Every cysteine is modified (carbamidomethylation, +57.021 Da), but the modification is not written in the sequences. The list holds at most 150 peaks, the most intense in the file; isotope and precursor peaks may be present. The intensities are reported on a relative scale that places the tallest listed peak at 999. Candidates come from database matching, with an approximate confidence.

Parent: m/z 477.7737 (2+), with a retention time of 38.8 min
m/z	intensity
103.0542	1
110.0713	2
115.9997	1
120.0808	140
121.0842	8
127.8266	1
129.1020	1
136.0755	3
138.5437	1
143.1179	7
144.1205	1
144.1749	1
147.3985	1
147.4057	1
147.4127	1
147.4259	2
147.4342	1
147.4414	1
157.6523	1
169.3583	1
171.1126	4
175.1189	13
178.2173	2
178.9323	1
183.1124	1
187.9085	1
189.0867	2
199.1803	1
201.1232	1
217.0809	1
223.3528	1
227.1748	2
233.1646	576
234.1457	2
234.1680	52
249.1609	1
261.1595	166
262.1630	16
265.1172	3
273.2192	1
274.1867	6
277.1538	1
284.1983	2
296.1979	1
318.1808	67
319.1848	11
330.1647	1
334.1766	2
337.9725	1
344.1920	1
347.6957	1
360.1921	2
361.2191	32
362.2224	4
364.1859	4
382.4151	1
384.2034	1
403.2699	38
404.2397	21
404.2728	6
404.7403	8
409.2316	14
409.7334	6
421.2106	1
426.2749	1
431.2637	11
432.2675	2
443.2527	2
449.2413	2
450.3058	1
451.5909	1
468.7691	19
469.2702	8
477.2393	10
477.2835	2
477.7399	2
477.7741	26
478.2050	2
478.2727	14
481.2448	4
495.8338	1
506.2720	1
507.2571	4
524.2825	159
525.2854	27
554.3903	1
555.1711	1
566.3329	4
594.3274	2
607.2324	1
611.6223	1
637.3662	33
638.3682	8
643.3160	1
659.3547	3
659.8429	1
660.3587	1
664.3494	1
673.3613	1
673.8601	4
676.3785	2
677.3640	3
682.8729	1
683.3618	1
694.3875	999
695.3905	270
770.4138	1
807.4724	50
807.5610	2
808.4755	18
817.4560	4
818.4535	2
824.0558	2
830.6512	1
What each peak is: 175.1189 [y1]; 274.1867 [y2]; 361.2191 [y3]; 524.2825 [y4]; 637.3662 [y5]; 694.3875 [y6]; 347.6957 [y6 2+]; 807.4724 [y7]; 404.2397 [y7 2+]; 261.1595 [b2]; 318.1808 [b3]; 431.2637 [b4]; 594.3274 [b5]; 344.1920 [y3-NH3]; 506.2720 [y4-H2O]; 507.2571 [y4-NH3]; 676.3785 [y6-H2O]; 677.3640 [y6-NH3]; 233.1646 [a2]; 403.2699 [a4]; 566.3329 [a5]; 468.7691 [p-H2O 2+]; 477.7741 [p 2+]; 143.1179 [IG-CO internal]; 171.1126 [IG internal]; 249.1609 [IY-CO internal]; 277.1538 [IY internal]; 284.1983 [IGI internal]; 334.1766 [GIY internal]; 364.1859 [IYS internal]; 421.2106 [GIYS internal]; 120.0808 [Imm-F]; 136.0755 [Imm-Y]; 121.0842 [Imm-F isotope]; 144.1205 [IG-CO internal isotope]; 234.1680 [a2 isotope]; 262.1630 [b2 isotope]; 319.1848 [b3 isotope]; 362.2224 [y3 isotope]; 404.2728 [a4 isotope]; 404.7403 [y7 2+ isotope]; 432.2675 [b4 isotope]; 469.2702 [p-H2O 2+ isotope]; 478.2727 [p 2+ isotope]; 525.2854 [y4 isotope]; 638.3682 [y5 isotope]; 695.3905 [y6 isotope]; 808.4755 [y7 isotope]
Shortlist: {"FIGIYSVR": "firm, 99%"}
Chemical formula: C46H71N11O11 | Calculated monoisotopic mass: 953.5335 Da | Intensity explained: 96% | Bond coverage: 7 of 7 | Measured neutral mass: 953.533 Da

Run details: Recorded for this sample: run type: standard. The spectra were recorded with HCD fragmentation. Origin: chemical peptide synthesis.